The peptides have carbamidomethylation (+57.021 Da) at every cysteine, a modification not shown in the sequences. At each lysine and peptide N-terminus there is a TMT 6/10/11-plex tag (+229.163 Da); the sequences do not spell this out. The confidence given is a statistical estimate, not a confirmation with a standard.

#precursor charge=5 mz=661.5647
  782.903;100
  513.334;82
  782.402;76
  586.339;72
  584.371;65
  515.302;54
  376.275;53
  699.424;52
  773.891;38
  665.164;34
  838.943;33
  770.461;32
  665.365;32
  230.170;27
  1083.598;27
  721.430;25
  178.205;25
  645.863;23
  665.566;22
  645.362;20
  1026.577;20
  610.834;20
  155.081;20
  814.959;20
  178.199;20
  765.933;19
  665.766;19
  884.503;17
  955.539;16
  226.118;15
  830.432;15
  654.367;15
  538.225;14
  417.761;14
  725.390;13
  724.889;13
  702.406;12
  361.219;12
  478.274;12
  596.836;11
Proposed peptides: {"VADALANAAGHLDDLPGALSALSD(-18.01)LHAHK": "35%", "VADALANAAGHLDDLPGALS(-18.01)ALSDLHAHK": "25%", "VADALANAAGHLDDLPGALSALS(-18.01)DLHAHK": "25%"}
Neutral mass: 3302.787 Da
Peak labels for the first candidate:
mz,ion
155.081,PG internal
226.118,PGA internal
230.170,intact tag
361.219,y4++
376.275,y1
417.761,y5++
513.334,y2
515.302,b3
584.371,y3
586.339,b4
610.834,b11++
645.362,y10++
645.863,y10++ 13C
699.424,b5
721.430,y4
724.889,b13++
725.390,b13++ 13C
765.933,y13++
770.461,b6
773.891,b14-NH3++
782.402,b14++
782.903,b14++ 13C
830.432,b15-NH3++
838.943,b15++
884.503,b7
955.539,b8
1026.577,b9
1083.598,b10

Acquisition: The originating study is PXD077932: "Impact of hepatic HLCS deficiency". The material is from Mus musculus. Experimental condition: run type: fraction series; material: liver; genotype: Hlcs floxed; time: 24 h fasted; tmt mix: eGFP-injected control and iCre-injected Hlcs liver knockout; fraction: 11. Peptides were produced with trypsin as the protease. Recorded with HCD fragmentation (instrument: Orbitrap Fusion Lumos).